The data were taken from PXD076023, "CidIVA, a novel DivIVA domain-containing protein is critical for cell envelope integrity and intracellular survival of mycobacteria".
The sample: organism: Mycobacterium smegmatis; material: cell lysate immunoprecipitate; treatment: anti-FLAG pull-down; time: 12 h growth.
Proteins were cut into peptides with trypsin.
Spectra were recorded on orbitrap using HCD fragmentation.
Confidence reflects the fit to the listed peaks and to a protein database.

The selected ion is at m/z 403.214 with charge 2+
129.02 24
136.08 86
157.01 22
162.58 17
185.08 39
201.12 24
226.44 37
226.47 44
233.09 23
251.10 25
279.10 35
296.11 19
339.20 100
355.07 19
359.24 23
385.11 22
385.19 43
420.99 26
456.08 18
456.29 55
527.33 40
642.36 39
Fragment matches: 136.08 imm(Y) | 251.10 a2 | 279.10 b2 | 359.24 y3 | 456.29 y4 | 527.33 y5 | 642.36 y6
Leading candidate: YDAPIAR
Confidence in the match: highly likely
Other possibilities: YDPAALR, less likely
Different peptides fit this precursor.
Matched intensity: 39%
Backbone bonds with an ion: 4 of 6
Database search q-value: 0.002
Neutral mass: 804.413 Da